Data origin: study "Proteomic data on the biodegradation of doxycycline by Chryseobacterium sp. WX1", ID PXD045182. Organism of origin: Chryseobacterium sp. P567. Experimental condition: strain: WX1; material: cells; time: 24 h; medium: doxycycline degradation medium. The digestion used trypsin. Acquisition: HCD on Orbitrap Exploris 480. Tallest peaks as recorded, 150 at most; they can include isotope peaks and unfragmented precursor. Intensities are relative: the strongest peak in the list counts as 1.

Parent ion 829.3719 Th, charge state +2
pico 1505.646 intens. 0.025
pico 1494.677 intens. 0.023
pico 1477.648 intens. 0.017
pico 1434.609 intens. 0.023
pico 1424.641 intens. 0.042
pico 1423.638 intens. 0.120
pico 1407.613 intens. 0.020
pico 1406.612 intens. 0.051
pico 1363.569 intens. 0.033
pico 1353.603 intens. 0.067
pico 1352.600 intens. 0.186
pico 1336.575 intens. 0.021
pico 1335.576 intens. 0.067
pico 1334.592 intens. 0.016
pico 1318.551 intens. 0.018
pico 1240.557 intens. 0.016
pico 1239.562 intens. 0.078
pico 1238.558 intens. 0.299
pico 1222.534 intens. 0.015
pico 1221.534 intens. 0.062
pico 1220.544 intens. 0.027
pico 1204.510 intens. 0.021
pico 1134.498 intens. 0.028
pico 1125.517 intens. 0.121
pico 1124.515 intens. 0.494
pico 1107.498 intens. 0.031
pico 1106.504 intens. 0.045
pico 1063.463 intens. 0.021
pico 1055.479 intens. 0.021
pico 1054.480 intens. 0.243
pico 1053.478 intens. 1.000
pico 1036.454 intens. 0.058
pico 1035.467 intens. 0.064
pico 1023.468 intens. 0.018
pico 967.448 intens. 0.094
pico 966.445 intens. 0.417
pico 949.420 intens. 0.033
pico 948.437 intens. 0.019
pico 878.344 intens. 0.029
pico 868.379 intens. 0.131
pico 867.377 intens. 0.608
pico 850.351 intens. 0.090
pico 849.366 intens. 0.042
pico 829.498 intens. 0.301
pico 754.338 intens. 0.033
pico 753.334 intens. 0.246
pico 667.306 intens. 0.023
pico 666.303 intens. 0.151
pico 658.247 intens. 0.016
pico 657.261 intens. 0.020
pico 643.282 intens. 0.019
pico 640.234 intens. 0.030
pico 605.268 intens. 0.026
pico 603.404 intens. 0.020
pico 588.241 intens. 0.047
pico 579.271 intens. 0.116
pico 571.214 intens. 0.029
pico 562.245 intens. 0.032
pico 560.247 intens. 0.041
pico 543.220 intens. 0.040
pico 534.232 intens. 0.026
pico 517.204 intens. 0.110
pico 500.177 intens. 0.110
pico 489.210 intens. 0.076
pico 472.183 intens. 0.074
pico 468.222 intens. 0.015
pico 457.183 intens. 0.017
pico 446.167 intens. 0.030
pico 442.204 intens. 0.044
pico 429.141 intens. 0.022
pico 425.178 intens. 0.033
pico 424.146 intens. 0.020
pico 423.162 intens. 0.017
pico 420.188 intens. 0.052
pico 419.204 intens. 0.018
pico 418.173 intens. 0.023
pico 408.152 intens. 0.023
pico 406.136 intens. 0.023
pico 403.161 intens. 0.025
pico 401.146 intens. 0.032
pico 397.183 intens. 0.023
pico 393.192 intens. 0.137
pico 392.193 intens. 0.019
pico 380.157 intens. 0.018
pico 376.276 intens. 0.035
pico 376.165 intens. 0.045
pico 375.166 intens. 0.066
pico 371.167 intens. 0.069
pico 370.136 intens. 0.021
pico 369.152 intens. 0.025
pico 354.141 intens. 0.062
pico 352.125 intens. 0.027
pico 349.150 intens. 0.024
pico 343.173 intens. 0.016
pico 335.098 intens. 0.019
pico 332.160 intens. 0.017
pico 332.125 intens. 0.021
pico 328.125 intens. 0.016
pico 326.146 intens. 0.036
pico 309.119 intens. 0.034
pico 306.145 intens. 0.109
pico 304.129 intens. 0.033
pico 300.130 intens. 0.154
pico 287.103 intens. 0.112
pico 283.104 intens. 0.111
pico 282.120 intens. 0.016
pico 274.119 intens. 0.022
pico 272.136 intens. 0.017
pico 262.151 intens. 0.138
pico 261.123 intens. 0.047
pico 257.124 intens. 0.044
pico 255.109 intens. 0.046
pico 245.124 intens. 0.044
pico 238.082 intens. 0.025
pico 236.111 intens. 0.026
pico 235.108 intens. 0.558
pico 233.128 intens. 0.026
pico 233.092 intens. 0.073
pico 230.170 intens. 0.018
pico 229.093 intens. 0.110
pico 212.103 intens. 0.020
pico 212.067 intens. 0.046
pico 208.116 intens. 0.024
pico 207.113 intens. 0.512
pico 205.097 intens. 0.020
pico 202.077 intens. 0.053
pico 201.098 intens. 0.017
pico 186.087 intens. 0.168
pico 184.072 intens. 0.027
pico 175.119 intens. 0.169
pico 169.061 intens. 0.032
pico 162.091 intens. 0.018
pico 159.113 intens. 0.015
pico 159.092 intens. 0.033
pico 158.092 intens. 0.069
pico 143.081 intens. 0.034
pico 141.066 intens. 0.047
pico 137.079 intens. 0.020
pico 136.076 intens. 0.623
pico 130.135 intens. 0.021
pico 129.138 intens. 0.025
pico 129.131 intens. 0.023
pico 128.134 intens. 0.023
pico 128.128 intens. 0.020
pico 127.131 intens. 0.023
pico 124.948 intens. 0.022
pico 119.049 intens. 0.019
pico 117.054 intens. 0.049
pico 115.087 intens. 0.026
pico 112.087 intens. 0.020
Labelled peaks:
  175.12 y1 +R
  262.15 y2 +S
  393.19 y3 +M
  579.27 y4 +W
  666.30 y5 +S
  753.33 y6 +S
  867.38 y7 +N
  966.45 y8 +V
  1053.48 y9 +S
  1124.52 y10 +A
  1238.56 y11 +N
  1352.60 y12 +N
  1423.64 y13 +A
  1494.68 y14 +A
  235.11 b2 +YA
  306.15 b3 +A
  420.19 b4 +N
  534.23 b5 +N
  605.27 b6 +A
  158.09 y1-NH3
  245.12 y2-NH3
  562.25 y4-NH3
  849.37 y7-H2O
  850.35 y7-NH3
  948.44 y8-H2O
  949.42 y8-NH3
  1035.47 y9-H2O
  1036.45 y9-NH3
  1106.50 y10-H2O
  1220.54 y11-H2O
  1221.53 y11-NH3
  1334.59 y12-H2O
  1335.58 y12-NH3
  1406.61 y13-NH3
  1477.65 y14-NH3
  403.16 b4-NH3
  517.20 b5-NH3
  588.24 b6-NH3
  207.11 a2
  392.19 a4
  115.09 internal-AA-CO
  143.08 internal-AA
  186.09 internal-AN
  201.10 internal-NN-CO
  229.09 internal-NN
  257.12 internal-AAN
  274.12 internal-SW
  300.13 internal-ANN
  371.17 internal-AANN
  112.09 imm(R-NH3)
  136.08 imm(Y)
  159.09 imm(W)
  127.13 reporter
  128.13 reporter
  128.13 reporter
  129.13 reporter
  129.14 reporter
  130.14 reporter
  137.08 imm(Y) isotope
  208.12 a2 isotope
  236.11 b2 isotope
  667.31 y5 isotope
  754.34 y6 isotope
  868.38 y7 isotope
  967.45 y8 isotope
  1054.48 y9 isotope
  1055.48 y9 2nd isotope
  1125.52 y10 isotope
  1222.53 y11-NH3 isotope
  1239.56 y11 isotope
  1240.56 y11 2nd isotope
  1336.58 y12-NH3 isotope
  1353.60 y12 isotope
  1407.61 y13-NH3 isotope
  1424.64 y13 isotope
Best candidate: YAANNASVNSSWMSR
Match probability: 0.99
Modified residues: none
Molecular formula: C69H104N22O24S
Theoretical neutral mass: 1656.7315 Da
Bonds covered: 14 of 14
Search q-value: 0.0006